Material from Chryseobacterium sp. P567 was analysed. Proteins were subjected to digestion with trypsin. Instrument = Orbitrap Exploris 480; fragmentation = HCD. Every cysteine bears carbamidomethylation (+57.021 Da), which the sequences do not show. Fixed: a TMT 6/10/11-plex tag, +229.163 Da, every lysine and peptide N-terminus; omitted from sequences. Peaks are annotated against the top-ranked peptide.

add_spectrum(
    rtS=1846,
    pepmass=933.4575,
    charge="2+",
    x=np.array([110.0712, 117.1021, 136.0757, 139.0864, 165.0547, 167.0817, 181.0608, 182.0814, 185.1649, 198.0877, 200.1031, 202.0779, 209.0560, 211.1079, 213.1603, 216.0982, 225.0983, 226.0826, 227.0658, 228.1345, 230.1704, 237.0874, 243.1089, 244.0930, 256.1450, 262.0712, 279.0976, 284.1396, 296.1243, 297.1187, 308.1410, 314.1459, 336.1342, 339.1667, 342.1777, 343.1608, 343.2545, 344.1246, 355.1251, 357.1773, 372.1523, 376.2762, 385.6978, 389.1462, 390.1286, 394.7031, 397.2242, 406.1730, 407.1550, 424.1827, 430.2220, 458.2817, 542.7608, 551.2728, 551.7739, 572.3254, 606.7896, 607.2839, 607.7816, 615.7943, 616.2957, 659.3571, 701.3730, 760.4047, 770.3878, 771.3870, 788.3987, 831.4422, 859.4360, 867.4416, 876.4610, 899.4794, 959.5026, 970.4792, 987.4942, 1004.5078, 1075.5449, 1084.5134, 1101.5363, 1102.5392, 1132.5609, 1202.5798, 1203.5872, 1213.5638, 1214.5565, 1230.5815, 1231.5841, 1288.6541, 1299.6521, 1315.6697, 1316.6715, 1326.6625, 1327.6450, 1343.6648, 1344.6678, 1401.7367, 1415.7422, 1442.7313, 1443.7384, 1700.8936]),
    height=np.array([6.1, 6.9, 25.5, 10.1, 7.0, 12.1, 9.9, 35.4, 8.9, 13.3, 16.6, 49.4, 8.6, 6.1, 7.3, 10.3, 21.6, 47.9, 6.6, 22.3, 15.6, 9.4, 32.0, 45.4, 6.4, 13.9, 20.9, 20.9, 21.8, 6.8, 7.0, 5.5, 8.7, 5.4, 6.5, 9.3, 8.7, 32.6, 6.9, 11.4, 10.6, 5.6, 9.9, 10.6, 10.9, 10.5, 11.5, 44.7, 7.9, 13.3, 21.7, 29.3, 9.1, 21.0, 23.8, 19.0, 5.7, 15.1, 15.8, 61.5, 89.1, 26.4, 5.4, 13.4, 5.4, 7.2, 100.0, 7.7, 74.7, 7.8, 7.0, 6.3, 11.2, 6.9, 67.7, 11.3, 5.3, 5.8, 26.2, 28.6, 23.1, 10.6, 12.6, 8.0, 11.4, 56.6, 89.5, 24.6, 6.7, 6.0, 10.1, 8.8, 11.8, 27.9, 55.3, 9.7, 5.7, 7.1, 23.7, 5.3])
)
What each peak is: imm(Y) = 136.0757, y1 = 182.0814, cleaved tag = 230.1704, y2-NH3 = 279.0976, y2 = 296.1243, int AQN = 314.1459, int NEL-H2O = 339.1667, int VQN = 342.1777, b1 = 343.2545, int NEL = 357.1773, int QNE = 372.1523, y3-H2O = 406.1730, y3-NH3 = 407.1550, y3 = 424.1827, b2 = 458.2817, b3 = 572.3254, b4 = 659.3571, a5 = 760.4047, b5-H2O = 770.3878, b5 = 788.3987, a6 = 831.4422, b6 = 859.4360, a7 = 959.5026, b7 = 987.4942, b8-NH3 = 1084.5134, b8 = 1101.5363, b8 isotope = 1102.5392, a9 = 1202.5798, a9 isotope = 1203.5872, b9-NH3 = 1213.5638, b9-NH3 isotope = 1214.5565, b9 = 1230.5815, a10 = 1315.6697, b10 = 1343.6648, b11 = 1442.7313
Best candidate: LDNSEAQNELVQNY
Match confidence: high, 99%
Modifications: only the fixed ones; Molecular formula: C76[13C]4H125N20[15N]O30; Mass error: -0.1 ppm; Bond coverage: 13 of 13; Specificity: one end was not made by the enzyme; Residues whose order the peaks leave open: none